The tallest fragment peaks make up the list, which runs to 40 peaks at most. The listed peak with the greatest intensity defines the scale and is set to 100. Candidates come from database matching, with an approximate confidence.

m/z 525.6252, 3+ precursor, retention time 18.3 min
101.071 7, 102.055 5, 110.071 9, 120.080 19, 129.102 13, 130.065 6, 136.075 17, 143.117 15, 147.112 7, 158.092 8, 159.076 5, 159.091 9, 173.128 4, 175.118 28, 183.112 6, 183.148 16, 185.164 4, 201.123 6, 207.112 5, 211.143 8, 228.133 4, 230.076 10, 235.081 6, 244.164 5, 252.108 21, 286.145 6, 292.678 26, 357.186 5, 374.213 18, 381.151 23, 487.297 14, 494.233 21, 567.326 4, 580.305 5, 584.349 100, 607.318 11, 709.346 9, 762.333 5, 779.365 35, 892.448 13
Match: NHEIIGDIVPLAQR
Match confidence: 0.99
PTMs: none; Molecular formula: C69H115N21O21; Monoisotopic mass: 1573.8576 Da; Precursor error: -2.5 ppm; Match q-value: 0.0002; Observed mass: 1573.854 Da
Peak annotations: y_5 at 584.35, b_7 at 779.37, y_1 at 175.12, y_5²⁺ at 292.68, b_3 at 381.15, b_4 at 494.23, b_2 at 252.11, y_3 at 374.21, int. PL-CO at 183.15, y_4 at 487.30, b_8 at 892.45, b_5 at 607.32, Imm-H at 110.07, y_1-NH3 at 158.09, int. PL at 211.14, Imm-Q at 101.07, b_2-NH3 at 235.08, b_7-NH3 at 762.33, Imm-E at 102.06, y_3-NH3 at 357.19, y_5-NH3 at 567.33

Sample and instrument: Proteolysis was carried out with trypsin. Instrument: Q Exactive HF (fragmentation by HCD).